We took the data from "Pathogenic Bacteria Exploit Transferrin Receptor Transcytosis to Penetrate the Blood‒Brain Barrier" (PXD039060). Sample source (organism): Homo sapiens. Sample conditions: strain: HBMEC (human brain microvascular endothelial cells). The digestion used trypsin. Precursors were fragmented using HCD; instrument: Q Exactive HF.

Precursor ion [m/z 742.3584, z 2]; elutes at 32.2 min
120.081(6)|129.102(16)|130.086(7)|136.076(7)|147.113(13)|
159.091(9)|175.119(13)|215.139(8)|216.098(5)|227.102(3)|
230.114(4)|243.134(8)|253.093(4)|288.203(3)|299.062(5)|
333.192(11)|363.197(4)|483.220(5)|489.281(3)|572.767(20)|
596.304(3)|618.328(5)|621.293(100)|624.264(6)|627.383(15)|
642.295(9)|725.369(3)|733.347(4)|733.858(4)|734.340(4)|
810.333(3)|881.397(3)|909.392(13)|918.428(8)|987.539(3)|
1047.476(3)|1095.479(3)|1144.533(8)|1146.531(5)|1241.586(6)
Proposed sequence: LEPPEGQDEGVWK (prob. 99%)
Modified residues: none
Formula: C66H98N16O23
Share of listed intensity explained: 67%
Bonds covered: 9 of 12
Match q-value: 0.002
From protein: MOB-like protein phocein (MOB4, Q9Y3A3)
Residues: 58-70
Precursor neutral mass: 1482.702 Da
Termini: one end was not made by the enzyme
Peak annotations:
- y1-H2O, 129.102
- y1-NH3, 130.086
- y1, 147.113
- imm. W, 159.091
- a2, 215.139
- int. EP, 227.102
- b2, 243.134
- y2, 333.192
- y4, 489.281
- y10++, 572.767
- y5, 618.328
- y11++, 621.293
- int. PPEGQD, 624.264
- y6, 733.347
- b7-NH3, 734.340
- y8, 918.428
- y9, 1047.476
- y10, 1144.533
- y11, 1241.586